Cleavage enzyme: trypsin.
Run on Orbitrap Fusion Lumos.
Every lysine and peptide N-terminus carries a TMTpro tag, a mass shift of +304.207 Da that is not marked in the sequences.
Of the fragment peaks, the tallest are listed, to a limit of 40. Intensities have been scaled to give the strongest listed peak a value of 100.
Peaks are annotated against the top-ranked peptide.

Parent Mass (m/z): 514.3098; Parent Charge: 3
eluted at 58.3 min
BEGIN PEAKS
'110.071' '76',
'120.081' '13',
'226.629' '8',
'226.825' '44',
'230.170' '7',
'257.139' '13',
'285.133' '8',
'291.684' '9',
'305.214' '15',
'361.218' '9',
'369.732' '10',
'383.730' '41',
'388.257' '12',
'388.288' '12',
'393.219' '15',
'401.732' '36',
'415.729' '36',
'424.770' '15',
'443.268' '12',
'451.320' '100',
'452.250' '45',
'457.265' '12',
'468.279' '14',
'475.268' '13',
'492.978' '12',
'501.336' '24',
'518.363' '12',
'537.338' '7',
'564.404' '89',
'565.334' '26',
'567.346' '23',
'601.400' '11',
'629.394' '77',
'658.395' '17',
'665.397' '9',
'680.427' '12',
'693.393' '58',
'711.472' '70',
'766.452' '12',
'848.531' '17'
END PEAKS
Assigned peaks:
451.320  y1
564.404  y2
711.472  y3
848.531  y4
424.770  y4++
452.250  b1
565.334  b2
693.393  b3
415.729  b4++
501.336  b2-CH4SO
629.394  b3-CH4SO
766.452  b4-CH4SO
537.338  a2
665.397  a3
492.978  p-CH4SO+++
257.139  internal HF-CO
285.133  internal HF
110.071  imm H
120.081  imm F
305.214  cleaved tag
Hits:
  M(ox)LQHFIK - secure
Modifications: oxidation on M1
Formula: C59[13C]14H119N13[15N]4O16S
Intensity explained: 69%
Bond coverage: 6 of 6
Neutral mass: 1539.908 Da